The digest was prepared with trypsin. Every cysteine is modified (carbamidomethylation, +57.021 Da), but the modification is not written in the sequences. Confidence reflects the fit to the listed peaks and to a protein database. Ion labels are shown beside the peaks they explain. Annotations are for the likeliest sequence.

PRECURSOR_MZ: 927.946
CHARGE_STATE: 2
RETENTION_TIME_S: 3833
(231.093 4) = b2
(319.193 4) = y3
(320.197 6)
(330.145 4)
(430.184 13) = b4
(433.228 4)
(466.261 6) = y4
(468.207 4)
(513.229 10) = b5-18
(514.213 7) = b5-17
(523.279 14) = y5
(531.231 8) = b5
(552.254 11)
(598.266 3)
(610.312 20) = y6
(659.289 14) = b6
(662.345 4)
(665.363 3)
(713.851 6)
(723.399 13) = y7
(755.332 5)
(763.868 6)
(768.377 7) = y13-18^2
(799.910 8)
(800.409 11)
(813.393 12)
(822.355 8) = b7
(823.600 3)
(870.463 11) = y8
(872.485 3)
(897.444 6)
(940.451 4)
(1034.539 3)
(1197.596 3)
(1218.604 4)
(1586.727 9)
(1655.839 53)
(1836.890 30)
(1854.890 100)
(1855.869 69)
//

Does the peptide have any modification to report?
No, there is none to report.

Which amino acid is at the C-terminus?
K, that is, lysine.

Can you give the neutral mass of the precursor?
Mass (neutral) 1853.877 Da, computed as (m/z − 1.00728) × 2.

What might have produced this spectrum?
TEAQTQYYFLSGFTAK
Confidence: very strong
Also possible: n/a

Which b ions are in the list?
b2, b4, b5, b6 and b7.

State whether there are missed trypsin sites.
None were missed.

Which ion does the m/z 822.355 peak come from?
Identity of m/z 822.355: b7 - the first 7 residues (TEAQTQY), charge 1+.